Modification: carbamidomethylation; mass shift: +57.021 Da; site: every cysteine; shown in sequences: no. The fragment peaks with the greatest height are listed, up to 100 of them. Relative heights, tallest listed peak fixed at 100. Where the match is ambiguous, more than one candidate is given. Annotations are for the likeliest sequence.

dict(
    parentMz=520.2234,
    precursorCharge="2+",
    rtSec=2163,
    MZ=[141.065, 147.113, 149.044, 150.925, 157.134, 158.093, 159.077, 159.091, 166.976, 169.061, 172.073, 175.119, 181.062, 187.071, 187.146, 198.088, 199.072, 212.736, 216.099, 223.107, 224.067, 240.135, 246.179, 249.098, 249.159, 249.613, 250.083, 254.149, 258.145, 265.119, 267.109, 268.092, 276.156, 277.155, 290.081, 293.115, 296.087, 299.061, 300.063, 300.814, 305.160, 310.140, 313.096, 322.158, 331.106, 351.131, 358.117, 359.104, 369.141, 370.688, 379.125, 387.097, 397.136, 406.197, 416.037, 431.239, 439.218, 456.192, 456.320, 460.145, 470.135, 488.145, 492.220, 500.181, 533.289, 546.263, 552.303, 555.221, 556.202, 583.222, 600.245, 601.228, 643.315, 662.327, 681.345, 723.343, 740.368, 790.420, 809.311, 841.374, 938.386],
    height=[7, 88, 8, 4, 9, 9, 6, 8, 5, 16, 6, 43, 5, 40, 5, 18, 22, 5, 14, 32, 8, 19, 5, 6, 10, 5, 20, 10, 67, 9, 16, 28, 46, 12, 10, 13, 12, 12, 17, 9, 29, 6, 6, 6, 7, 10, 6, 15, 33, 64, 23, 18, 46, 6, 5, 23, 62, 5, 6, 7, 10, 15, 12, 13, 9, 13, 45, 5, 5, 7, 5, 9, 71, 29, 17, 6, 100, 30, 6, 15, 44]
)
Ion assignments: 147.113 is y1+ | 276.156 is y2+ | 439.218 is y3+ | 552.303 is y4+ | 681.345 is y5+ | 841.374 is y6+ | 938.386 is y7+ | 199.072 is b2+ | 359.104 is b3+ | 488.145 is b4+ | 601.228 is b5+ | 258.145 is y2-H2O+ | 181.062 is b2-H2O+ | 470.135 is b4-H2O+ | 583.222 is b5-H2O+ | 331.106 is a3+ | 387.097 is int N[-17.0265]CE | 406.197 is int ELY | 500.181 is int N[-17.0265]CEL
Match: TN[-17.0265]CELYEK
P(correct): 75%
Other candidates: none of these (25%)
Neutral mass: 1038.432 Da

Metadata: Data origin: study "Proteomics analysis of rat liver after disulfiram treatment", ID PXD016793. Biological source: Rattus norvegicus. Experimental condition: strain: Sprague-Dawley; material: liver; treatment: disulfiram; dose: 100 mg/kg body weight; medium: standard diet; time: 12 weeks. Digestion of the proteins employed trypsin. The peptide ions were fragmented by HCD; the mass spectrometer was Q Exactive.